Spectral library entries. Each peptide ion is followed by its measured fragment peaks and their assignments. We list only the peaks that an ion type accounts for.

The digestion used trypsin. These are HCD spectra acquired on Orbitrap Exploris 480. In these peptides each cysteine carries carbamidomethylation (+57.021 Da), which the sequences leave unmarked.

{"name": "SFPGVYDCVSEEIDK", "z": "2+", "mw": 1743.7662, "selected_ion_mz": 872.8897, "mz": [120.081,127.087,129.102,130.086,133.043,136.076,147.113,155.081,157.097,207.113,232.112,235.108,244.129,254.150,259.093,260.107,262.140,276.065,279.098,314.150,346.125,347.136,371.172,375.134,375.224,389.182,417.214,439.128,459.209,460.255,470.238,488.250,504.267,532.240,538.198,615.299,629.273,633.309,692.270,702.330,720.340,746.833,755.840,819.409,962.409,979.440,1077.446,1094.466,1239.517,1257.530,1356.598,1413.620,1510.673], "height": [10,6,12,7,2,7,19,77,2,66,3,13,3,62,2,3,28,2,2,2,6,2,6,2,13,6,12,6,2,6,4,4,16,27,3,2,2,10,5,2,38,5,100,15,2,38,2,49,2,78,13,27,19], "ion": ["Imm-F","internal PG-CO","y1-H2O","y1-NH3","Imm-C(cam)","Imm-Y","y1","internal PG","internal GV","a2","internal CV-CO","b2","y2-H2O","internal PGV","internal EE","internal CV","y2","internal DC","internal YD","b3-H2O","internal SEE","internal CVS","b4-H2O","internal DCV","y3","b4","internal PGVY","internal YDC","internal SEEI","a5","b5-H2O","b5","y4","internal PGVYD","internal VYDC","y5-H2O","y10++","y5","internal PGVYDC","y6-H2O","y6","y13-H2O++","y13++","y7","y8-NH3","y8","y9-NH3","y9","y10-H2O","y10","y11","y12","y13"]}
Est. probability: 99%

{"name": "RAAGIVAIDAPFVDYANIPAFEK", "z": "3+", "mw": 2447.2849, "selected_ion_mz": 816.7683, "mz": [120.081,129.102,136.076,141.102,147.113,157.133,169.097,171.113,185.129,200.139,201.123,213.160,217.134,228.134,229.118,245.129,251.103,258.145,276.156,279.097,284.682,300.155,316.165,320.200,344.197,349.151,376.742,399.224,423.223,434.256,441.293,445.208,459.223,464.179,469.288,469.774,494.260,518.301,540.364,551.326,568.356,573.301,591.313,611.399,639.393,704.397,724.482,752.477,755.881,818.433,850.482,867.503,889.477,910.547,938.540,1052.540,1154.669,1167.566,1182.662,1266.634,1281.733,1396.758,1413.707,1510.756], "height": [10,6,22,3,7,3,10,3,3,4,3,4,24,3,7,24,4,6,6,4,3,13,8,13,8,4,12,4,12,12,4,12,31,4,13,10,5,4,4,3,34,4,100,4,42,9,6,15,4,20,4,79,21,5,90,13,6,23,14,9,4,11,4,6], "ion": ["Imm-F","y1-H2O","Imm-Y","internal AP-CO","y1","internal AI-CO","internal AP","internal GI","internal AI","internal NI-CO","internal ID-CO","internal IV","internal PF-CO","internal NI","internal ID","internal PF","internal DY-CO","y2-H2O","y2","internal DY","b6++","internal AID","internal APF","b7++","internal PFV","internal YAN","b8++","internal VAID","y3","b9++","a5","internal PAFE","internal PFVD","internal DYAN","b5","b10++","y4","b11++","a6","b6-NH3","b6","y5-H2O","y5","a7","b7","y6","a8","b8","y13++","y7","b9-NH3","b9","y8","a10","b10","y9","a12","y10","b12","y11","b13","b14","y12","y13"]}
Est. probability: 99%

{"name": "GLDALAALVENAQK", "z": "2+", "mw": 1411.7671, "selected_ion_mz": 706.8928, "mz": [129.102,130.086,143.118,147.113,171.113,256.166,258.145,275.172,286.140,300.156,315.130,329.182,342.202,343.163,346.208,357.177,442.266,460.253,470.261,541.300,589.294,612.335,688.362,801.446,872.483,943.520,1056.604], "height": [100,19,66,37,46,16,18,13,68,45,13,19,17,15,12,56,17,32,14,14,38,12,48,41,69,85,27], "ion": ["y1-H2O","y1-NH3","a2","y1","b2","internal ALA","a3","y2","b3","internal LDA","internal ENA","y3-NH3","internal LVE","internal VEN","y3","b4","a5","y4","b5","b6","y5","b7","y6","y7","y8","y9","y10"]}
Est. probability: 99%